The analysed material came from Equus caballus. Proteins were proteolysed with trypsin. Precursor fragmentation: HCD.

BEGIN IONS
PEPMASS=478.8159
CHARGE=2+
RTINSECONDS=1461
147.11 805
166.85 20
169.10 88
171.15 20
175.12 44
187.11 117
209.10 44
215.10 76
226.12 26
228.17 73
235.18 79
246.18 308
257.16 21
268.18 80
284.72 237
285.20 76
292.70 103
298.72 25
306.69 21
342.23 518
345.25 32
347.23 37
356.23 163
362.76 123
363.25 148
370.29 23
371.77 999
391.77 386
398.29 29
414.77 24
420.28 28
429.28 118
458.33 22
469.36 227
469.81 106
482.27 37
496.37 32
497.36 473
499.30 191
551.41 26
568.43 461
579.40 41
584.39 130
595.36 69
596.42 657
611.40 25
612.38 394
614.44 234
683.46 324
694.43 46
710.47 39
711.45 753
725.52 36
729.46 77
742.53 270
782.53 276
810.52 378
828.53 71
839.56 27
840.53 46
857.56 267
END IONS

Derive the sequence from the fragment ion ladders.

The precursor ion at m/z 478.8159 carries charge 2+, so its neutral mass is 955.617 Da.

Reading from the C-terminal end, the y series starts at water plus a proton (19.018):
y1 147.11: +128.09 = K
y2 246.18: +99.07 = V
y3 345.25: +99.07 = V
y4 458.33: +113.08 = L/I
y5 614.44: +156.11 = R
y6 742.53: +128.09 = K
y7 857.56: +115.03 = D
Between the last y ion and the whole peptide (MH+): 99.06 = V

b series from the N-terminal end, starting value H+ (1.007):
b2 215.10: +214.09 = maybe D + V; order not shown
b4 499.30: +284.20 = maybe K + R; order not shown
b5 612.38: +113.08 = L/I
b6 711.45: +99.07 = V
b7 810.52: +99.07 = V
What is left from the last b ion to MH+ less water: 128.09 = K

For the matched peptide, VDKRIVVK, the calculated mass is 955.618 Da. The masses do not tell L from I, so that choice is not read from the ladders.

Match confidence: secure
Peak labels:
y(6)++	371.77
y(1)+	147.11
b(6)+	711.45
int. KRIV	497.36
b(5)+	612.38
b(7)+	810.52
a(6)+	683.46
y(2)+	246.18
a(7)+	782.53
y(6)+	742.53
y(7)+	857.56
y(5)+	614.44
b(4)+	499.30
b(6)++	356.23
y(6)-NH3++	363.25
a(5)+	584.39
y(7)++	429.28
a(2)+	187.11
precursor-H2O++	469.81
b(2)+	215.10
int. KR	285.20
y(2)-H2O+	228.17
b(5)-NH3+	595.36
y(7)-NH3+	840.53
b(6)-NH3+	694.43
b(6)-H2O++	347.23
b(4)-NH3+	482.27
y(3)+	345.25
int. KRI	398.29
y(7)-H2O++	420.28
y(4)+	458.33
b(5)++	306.69